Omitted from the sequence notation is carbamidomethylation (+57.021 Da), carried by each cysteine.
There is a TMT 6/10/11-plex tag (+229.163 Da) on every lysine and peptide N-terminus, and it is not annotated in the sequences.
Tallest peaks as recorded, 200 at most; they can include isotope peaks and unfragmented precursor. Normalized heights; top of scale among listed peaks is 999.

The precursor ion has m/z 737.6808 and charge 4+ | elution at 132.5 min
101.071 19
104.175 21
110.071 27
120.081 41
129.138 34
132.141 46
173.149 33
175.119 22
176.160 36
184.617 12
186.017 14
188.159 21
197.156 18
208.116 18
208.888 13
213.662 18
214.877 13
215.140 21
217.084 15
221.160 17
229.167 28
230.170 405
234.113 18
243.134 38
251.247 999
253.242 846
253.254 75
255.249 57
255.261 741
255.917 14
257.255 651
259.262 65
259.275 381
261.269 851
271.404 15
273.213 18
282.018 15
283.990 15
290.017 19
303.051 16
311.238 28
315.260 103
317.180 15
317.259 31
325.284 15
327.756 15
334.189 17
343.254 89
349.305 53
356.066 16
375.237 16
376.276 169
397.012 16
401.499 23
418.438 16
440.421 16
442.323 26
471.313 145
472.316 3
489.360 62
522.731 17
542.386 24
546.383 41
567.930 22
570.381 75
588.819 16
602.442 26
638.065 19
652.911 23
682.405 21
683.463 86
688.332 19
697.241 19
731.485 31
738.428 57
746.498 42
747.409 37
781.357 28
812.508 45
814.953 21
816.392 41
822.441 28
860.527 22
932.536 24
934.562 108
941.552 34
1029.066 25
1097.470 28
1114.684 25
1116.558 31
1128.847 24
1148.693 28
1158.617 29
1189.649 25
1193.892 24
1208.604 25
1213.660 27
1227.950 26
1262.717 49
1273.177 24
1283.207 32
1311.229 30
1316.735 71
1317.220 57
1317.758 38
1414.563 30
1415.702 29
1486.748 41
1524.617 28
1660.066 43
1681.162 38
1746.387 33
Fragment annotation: 101.07 is immonium Q, 129.14 is reporter, 230.17 is intact tag, 315.26 is a1, 343.25 is b1, 376.28 is y1, 471.31 is b2, 472.32 is b2 13C, 489.36 is y2, 542.39 is a3, 570.38 is b3, 602.44 is y3, 652.91 is y7 2+, 683.46 is b4, 731.49 is y4, 812.51 is b5, 822.44 is b10 2+, 860.53 is y5, 941.55 is b6
Proposed peptide: LQVIEEKDDDKSEELIK
Conf.: high
Formula: C119[13C]16H227N25[15N]4O42; Precursor error: +0.1 ppm; Share of listed intensity explained: 17%; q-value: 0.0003; Protein: Centriole, cilia and spindle-associated protein (MGAL_10B053608, A0A8B6BTX2); Protein's organism: Mytilus galloprovincialis; Observed mass: 2946.694 Da

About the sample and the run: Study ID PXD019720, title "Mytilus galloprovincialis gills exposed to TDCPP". Sample source (organism): Mytilus galloprovincialis. Proteins were proteolysed with trypsin. The instrument in this experiment was LTQ Orbitrap Elite.